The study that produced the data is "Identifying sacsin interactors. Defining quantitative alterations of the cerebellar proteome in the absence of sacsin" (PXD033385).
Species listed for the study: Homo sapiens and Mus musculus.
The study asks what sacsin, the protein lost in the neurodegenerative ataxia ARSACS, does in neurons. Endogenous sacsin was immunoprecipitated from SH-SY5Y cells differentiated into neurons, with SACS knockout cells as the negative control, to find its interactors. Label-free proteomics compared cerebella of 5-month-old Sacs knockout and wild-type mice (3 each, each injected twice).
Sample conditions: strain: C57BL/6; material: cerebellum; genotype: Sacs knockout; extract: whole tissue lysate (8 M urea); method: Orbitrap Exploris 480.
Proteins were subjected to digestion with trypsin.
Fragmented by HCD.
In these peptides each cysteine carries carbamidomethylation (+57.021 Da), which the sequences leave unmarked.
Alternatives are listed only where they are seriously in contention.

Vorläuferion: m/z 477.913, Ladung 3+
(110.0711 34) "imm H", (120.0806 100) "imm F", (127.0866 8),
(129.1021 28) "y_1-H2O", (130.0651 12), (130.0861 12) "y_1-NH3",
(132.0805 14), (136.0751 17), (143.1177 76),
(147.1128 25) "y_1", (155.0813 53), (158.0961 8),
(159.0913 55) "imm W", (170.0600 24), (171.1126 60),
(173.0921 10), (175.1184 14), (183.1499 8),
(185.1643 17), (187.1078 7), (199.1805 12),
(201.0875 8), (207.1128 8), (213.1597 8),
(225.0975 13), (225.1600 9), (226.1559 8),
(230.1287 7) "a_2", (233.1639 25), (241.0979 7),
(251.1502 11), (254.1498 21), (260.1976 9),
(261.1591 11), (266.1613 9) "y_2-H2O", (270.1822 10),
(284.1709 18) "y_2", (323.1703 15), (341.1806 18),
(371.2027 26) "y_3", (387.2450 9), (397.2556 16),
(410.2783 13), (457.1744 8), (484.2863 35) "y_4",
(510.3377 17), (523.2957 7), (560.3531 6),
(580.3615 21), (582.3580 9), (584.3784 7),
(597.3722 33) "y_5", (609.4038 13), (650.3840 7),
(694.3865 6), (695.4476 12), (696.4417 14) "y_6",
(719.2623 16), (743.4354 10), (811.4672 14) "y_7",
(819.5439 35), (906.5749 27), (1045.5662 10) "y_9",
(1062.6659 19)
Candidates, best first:
  WAESFDVLLSHK (prob. 99%)
Modifications: none
Formula: C67H98N16O19
Cleavages seen: 8 of 11
Taxon: Mus musculus
Precursor neutral mass: 1430.717 Da
Residues the ladder does not order: W1-E3, S4-F5